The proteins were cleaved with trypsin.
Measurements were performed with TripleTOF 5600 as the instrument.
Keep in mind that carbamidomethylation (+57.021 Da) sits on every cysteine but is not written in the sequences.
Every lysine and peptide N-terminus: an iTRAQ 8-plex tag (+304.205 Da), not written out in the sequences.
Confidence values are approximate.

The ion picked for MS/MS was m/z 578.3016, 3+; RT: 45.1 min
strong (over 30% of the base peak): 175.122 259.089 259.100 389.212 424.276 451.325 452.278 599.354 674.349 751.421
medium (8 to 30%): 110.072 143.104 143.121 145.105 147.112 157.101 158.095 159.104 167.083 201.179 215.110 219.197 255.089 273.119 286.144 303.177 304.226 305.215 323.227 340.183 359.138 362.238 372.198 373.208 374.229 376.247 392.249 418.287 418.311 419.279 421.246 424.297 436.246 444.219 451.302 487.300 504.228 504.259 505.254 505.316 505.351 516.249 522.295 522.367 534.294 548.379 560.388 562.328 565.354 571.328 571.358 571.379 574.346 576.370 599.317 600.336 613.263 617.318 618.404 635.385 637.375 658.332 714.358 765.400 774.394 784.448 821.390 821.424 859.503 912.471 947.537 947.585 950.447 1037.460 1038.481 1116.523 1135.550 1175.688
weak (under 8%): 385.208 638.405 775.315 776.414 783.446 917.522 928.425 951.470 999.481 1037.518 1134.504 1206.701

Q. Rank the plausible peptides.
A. FFPSEFGLDVDR, probability 90%

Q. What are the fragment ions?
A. 158.095 = y1-NH3; 175.122 = y1; 273.119 = y2-NH3; 305.215 = intact tag; 385.208 = int(GLDV); 389.212 = y3; 452.278 = b1; 571.358 = a2; 599.317 = y5-H2O; 599.354 = b2; 617.318 = y5; 674.349 = y6; 783.446 = b4; 821.424 = y7; 912.471 = b5; 950.447 = y8; 1116.523 = y10-H2O